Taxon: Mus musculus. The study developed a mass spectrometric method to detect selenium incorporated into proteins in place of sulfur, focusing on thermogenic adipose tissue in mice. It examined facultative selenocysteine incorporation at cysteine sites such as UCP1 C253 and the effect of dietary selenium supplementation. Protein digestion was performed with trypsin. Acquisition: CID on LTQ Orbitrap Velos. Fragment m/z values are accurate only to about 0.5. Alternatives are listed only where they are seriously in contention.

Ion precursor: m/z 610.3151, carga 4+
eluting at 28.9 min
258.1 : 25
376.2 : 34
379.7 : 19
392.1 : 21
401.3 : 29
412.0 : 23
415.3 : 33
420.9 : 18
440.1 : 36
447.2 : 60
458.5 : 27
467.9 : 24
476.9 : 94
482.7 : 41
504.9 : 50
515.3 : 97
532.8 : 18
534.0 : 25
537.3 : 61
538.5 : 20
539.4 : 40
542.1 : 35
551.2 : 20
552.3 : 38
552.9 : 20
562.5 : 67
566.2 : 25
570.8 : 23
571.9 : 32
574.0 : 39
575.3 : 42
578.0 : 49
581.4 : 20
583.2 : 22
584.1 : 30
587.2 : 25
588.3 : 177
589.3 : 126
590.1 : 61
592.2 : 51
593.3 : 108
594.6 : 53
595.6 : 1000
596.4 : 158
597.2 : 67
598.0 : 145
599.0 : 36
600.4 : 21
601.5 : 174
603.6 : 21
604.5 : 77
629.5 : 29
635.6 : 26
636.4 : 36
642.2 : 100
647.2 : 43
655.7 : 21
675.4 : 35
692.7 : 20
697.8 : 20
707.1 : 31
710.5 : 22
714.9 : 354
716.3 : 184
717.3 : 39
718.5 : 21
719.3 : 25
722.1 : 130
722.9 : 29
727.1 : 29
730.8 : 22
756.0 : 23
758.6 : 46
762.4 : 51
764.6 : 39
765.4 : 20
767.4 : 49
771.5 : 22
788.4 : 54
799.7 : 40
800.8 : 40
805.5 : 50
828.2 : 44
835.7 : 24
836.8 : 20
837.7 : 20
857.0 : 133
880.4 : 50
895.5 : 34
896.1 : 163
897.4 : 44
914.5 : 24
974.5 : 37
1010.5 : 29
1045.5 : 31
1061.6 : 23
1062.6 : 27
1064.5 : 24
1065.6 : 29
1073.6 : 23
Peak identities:
* 376.2 = y1
* 401.3 = b2
* 476.9 = y9³⁺
* 515.3 = b3
* 598.0 = y7²⁺
* 601.5 = y3-H2O
* 642.2 = y15³⁺
* 714.9 = y9²⁺
* 716.3 = b12²⁺
* 857.0 = y13²⁺
* 897.4 = b8
Leading candidate: (+229.16)-NGNPNGGGLPHWPEYDQK(+229.16) (confidence 99%)
Modified residues: a TMT 6/10/11-plex tag on the N-terminus and a TMT 6/10/11-plex tag on K18 | Theoretical neutral mass: 2437.2181 Da | Protein match: Carboxylesterase 1D (Ces1d, Q8VCT4) | Taxon: Mus musculus | Neutral mass: 2437.231 Da | Residues the ladder does not order: N1-G2, P4-N5, P10-H11, P13-Q17